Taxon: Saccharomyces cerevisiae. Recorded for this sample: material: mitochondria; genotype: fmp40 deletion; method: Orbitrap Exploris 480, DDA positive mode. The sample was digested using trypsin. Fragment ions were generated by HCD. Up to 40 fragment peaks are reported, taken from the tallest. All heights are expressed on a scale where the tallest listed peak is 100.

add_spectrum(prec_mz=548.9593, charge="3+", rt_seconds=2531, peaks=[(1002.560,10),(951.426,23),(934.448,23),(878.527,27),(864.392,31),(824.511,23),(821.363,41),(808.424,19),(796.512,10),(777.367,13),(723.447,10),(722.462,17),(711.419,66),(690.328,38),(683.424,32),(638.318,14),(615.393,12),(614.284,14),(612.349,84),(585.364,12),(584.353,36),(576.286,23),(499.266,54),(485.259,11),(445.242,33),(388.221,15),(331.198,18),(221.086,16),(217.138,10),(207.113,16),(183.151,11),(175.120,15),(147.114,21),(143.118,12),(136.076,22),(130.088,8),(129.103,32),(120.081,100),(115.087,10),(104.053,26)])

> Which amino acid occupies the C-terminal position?
K, that is, lysine.

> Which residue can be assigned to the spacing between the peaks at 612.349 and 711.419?
The gap equals 99.070 and corresponds to valine (V), which has a residue mass of 99.068.

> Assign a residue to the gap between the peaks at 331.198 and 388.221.
The step is 57.023; glycine (G) has residue mass 57.021 and matches it.

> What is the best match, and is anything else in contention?
RSPTGIVLMNMGGPSK
Reliability: near certain, 99%
Next best: none found

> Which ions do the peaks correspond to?
104.053 = M immonium; 129.103 = y1-H2O; 130.088 = y1-NH3; 147.114 = y1; 331.198 = y3; 388.221 = y4; 445.242 = y5; 499.266 = b5; 576.286 = y6; 584.353 = a6; 612.349 = b6; 683.424 = a7; 690.328 = y7; 711.419 = b7; 796.512 = a8; 821.363 = y8; 824.511 = b8; 934.448 = y9

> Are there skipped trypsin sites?
1, on the C-terminal side of R1.

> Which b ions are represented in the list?
b5, b6, b7 and b8.

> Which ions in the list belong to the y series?
y1, y3, y4, y5, y6, y7, y8 and y9.

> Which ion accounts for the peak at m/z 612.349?
m/z 612.349 corresponds to b6, i.e. the first 6 residues (RSPTGI), charge 1+.